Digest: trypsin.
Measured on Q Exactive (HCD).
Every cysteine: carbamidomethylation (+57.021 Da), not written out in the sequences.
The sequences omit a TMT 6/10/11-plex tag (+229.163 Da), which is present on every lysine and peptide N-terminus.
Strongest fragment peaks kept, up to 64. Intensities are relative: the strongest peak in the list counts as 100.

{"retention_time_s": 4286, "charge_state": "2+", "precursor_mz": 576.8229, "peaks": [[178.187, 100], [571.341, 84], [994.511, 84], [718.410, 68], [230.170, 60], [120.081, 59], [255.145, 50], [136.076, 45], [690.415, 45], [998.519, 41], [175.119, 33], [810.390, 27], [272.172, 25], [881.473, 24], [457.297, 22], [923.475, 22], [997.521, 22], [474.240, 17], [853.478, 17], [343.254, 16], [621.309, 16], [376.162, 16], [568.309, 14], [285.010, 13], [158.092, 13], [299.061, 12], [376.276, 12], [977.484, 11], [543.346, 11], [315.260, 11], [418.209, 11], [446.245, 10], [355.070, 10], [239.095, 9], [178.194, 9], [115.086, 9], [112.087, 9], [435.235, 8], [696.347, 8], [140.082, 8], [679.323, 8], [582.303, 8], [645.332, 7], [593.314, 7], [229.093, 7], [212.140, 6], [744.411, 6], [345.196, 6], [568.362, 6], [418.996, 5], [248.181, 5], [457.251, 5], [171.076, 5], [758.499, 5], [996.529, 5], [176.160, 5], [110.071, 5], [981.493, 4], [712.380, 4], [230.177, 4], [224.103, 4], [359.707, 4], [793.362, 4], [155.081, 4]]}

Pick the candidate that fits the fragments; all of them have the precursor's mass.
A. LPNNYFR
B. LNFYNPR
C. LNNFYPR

Select C (LNNFYPR). A count of matched b and y ions gives 3 for A, 7 for B and 11 for C.

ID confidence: 99%
Peak annotations: {"y1 +R": 175.119, "y2 +P": 272.172, "y3 +Y": 435.235, "y4 +F": 582.303, "y5 +N": 696.347, "y6 +N": 810.390, "b1 +L": 343.254, "b2 +N": 457.297, "b3 +N": 571.341, "b4 +F": 718.410, "b5 +Y": 881.473, "y1-NH3": 158.092, "y2-NH3": 255.145, "y3-NH3": 418.209, "y5-NH3": 679.323, "y6-NH3": 793.362, "a1": 315.260, "a3": 543.346, "a4": 690.415, "a5": 853.478, "prec-NH3++": 568.309, "internal NN": 229.093, "internal NNF": 376.162, "imm. R-NH3": 112.087, "imm. F": 120.081, "imm. Y": 136.076, "whole tag": 230.170}